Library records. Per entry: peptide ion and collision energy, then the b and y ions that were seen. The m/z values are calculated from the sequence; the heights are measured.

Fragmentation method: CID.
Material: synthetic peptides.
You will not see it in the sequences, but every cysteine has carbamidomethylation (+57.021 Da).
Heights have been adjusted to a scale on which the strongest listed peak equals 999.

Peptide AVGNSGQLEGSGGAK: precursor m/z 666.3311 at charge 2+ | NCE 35
228.1343	22 <b3>
275.1714	34 <y3>
332.1928	90 <y4>
342.1772	79 <b4>
419.2249	79 <y5>
423.7194	11 <y9(2+)>
429.2092	67 <b5>
452.2302	11 <y10(2+)>
476.2463	584 <y6>
486.2307	45 <b6>
495.7462	56 <y11(2+)>
552.7676	79 <y12(2+)>
581.2784	999 <y13(2+)>
605.2889	528 <y7>
614.2892	79 <b7>
630.8126	123 <y14(2+)>
718.3730	494 <y8>
727.3734	79 <b8>
846.4316	123 <y9>
856.4159	135 <b9>
903.4531	584 <y10>
913.4374	22 <b10>
990.4850	370 <y11>
1000.4694	34 <b11>
1057.4908	22 <b12>
1104.5280	34 <y12>
1114.5123	22 <b13>
1161.5494	292 <y13>
1185.5494	56 <b14>

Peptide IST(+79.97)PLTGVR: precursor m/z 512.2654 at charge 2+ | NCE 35
175.1190	50 <y1>
201.1234	130 <b2>
274.1874	10 <y2>
321.7003	50 <y6(2+)>
331.2088	150 <y3>
382.1374	310 <b3>
412.2073	120 <y7(2+)>
432.2565	210 <y4>
455.7233	110 <y8(2+)>
479.1902	10 <b4>
545.3406	50 <y5>
592.2742	30 <b5>
642.3933	999 <y6>
693.3219	10 <b6>
823.4073	140 <y7>
910.4394	140 <y8>

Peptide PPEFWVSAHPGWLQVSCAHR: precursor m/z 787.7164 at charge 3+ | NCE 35
312.1779	20 <y2>
324.1554	50 <b3>
365.1767	10 <y6(2+)>
383.2150	30 <y3>
429.2060	20 <y7(2+)>
471.2238	80 <b4>
485.7480	30 <y8(2+)>
526.2534	60 <b9(2+)>
543.2456	60 <y4>
574.7798	30 <b10(2+)>
578.7877	40 <y9(2+)>
603.2905	90 <b11(2+)>
607.2984	30 <y10(2+)>
630.2776	260 <y5>
655.8248	999 <y11(2+)>
657.3031	200 <b5>
696.3302	120 <b12(2+)>
724.3542	80 <y12(2+)>
729.3461	220 <y6>
752.8723	190 <b13(2+)>
756.3715	160 <b6>
759.8728	120 <y13(2+)>
803.3888	140 <y14(2+)>
816.9016	140 <b14(2+)>
843.4036	20 <b7>
852.9230	150 <y15(2+)>
857.4047	340 <y7>
866.4357	130 <b15(2+)>
909.9517	30 <b16(2+)>
914.4407	80 <b8>
945.9626	150 <y16(2+)>
970.4887	170 <y8>
989.9670	10 <b17(2+)>
1019.4969	210 <y17(2+)>
1025.4856	40 <b18(2+)>
1051.4996	629 <b9>
1084.0182	110 <y18(2+)>
1094.0151	90 <b19(2+)>
1132.5446	170 <y19(2+)>
1148.5524	20 <b10>
1156.5680	40 <y9>
1213.5895	40 <y10>
1310.6422	150 <y11>
1447.7012	10 <y12>

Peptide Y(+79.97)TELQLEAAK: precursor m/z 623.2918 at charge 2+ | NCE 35
218.1499	100 <y2>
289.1870	300 <y3>
345.0846	689 <b2>
418.2296	480 <y4>
451.2531	20 <y8(2+)>
474.1272	260 <b3>
501.7769	50 <y9(2+)>
531.3137	879 <y5>
587.2112	500 <b4>
659.3723	999 <y6>
715.2698	380 <b5>
772.4564	779 <y7>
828.3539	280 <b6>
901.4989	689 <y8>
957.3965	340 <b7>
1002.5466	150 <y9>
1028.4336	180 <b8>
1099.4707	320 <b9>